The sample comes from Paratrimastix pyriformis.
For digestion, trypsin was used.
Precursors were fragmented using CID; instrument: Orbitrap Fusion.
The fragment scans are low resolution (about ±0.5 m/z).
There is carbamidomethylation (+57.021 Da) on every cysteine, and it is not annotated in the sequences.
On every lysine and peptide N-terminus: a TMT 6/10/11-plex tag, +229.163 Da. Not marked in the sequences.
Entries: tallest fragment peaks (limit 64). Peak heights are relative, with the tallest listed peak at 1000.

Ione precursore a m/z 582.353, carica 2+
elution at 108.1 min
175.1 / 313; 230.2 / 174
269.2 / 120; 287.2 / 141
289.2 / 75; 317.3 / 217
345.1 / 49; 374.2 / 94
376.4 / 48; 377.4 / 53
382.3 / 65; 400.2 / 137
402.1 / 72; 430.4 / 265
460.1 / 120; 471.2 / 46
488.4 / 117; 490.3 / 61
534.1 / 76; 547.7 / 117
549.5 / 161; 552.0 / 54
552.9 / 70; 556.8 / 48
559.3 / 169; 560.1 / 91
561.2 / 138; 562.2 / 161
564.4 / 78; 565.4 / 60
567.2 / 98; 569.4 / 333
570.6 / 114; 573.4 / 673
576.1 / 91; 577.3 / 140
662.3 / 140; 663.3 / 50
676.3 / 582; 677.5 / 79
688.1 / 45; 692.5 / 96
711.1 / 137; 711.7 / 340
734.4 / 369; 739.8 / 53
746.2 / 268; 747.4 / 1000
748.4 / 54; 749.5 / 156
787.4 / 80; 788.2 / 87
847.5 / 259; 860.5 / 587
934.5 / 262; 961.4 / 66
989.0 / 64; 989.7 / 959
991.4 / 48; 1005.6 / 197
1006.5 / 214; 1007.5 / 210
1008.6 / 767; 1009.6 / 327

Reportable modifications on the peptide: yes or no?
No reportable modification.

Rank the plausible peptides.
1. SLFVALER, firm

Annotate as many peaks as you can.
175.1	y(1)
287.2	y(2)-NH3
289.2	a(1)
317.3	b(1)
400.2	y(3)-NH3
430.4	b(2)
471.2	y(4)-NH3
488.4	y(4)
549.5	a(3)
559.3	b(3)-H2O
573.4	p-H2O++
577.3	b(3)
676.3	b(4)
677.5	b(4) isotope
734.4	y(6)
747.4	b(5)
748.4	b(5) isotope
847.5	y(7)
860.5	b(6)
989.7	b(7)

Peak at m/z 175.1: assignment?
The signal at m/z 175.1 is annotated y(1): the last residue (R), charge 1+.

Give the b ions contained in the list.
b1, b2, b3, b4, b5, b6 and b7.

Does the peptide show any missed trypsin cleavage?
There are none.

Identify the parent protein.
E3 ubiquitin-protein ligase (PAPYR_3188, A0ABQ8UN07), residues 2447 to 2454; number of other genes with the same peptide: 1.